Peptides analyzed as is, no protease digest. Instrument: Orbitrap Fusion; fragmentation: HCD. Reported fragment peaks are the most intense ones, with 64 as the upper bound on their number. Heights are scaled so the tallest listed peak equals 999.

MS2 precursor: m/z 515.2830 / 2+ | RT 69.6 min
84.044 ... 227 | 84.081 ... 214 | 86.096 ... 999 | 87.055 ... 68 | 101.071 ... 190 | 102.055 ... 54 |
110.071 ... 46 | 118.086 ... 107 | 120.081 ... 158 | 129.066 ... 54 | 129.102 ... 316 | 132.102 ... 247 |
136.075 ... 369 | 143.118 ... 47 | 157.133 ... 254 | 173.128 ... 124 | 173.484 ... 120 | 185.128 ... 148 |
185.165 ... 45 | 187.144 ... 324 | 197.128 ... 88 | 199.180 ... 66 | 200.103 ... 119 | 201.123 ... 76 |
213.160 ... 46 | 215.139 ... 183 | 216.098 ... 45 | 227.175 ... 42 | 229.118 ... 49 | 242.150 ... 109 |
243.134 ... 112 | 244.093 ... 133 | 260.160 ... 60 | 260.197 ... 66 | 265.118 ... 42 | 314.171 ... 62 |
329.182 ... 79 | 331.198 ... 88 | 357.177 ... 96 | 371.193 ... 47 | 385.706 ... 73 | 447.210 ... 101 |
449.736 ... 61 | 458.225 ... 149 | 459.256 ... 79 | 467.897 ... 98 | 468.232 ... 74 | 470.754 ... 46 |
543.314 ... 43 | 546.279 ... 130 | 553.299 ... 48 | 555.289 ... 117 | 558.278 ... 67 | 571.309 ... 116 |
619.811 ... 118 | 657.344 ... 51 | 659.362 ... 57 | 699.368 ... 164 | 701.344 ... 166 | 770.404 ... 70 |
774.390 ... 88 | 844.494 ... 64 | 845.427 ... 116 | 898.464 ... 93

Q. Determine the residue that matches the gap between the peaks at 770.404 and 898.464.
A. Gap of 128.060 observed, consistent with residue mass 128.059 for glutamine (Q).

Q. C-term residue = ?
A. L/I, that is, leucine or isoleucine.

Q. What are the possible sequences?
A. TLNEIQAQL, 99%

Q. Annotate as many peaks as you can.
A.
132.10 y1
260.16 y2
331.20 y3
459.26 y4
215.14 b2
329.18 b3
458.23 b4
571.31 b5
699.37 b6
770.40 b7
898.46 b8
242.15 y2-H2O
243.13 y2-NH3
314.17 y3-NH3
197.13 b2-H2O
553.30 b5-H2O
187.14 a2
543.31 a5
357.18 internal-LNE
371.19 internal-EIQ
84.04 imm. E-H2O
86.10 imm. L/I
87.06 imm. N
101.07 imm. Q
102.06 imm. E

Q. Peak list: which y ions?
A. y1, y2, y3 and y4.

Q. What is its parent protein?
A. Gamma-taxilin (TXLNG, Q9NUQ3), residues 247 to 255.

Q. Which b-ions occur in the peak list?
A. b2, b3, b4, b5, b6, b7 and b8.

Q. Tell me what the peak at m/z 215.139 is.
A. It is b2 at m/z 215.139: the first 2 residues (TL), charge 1+.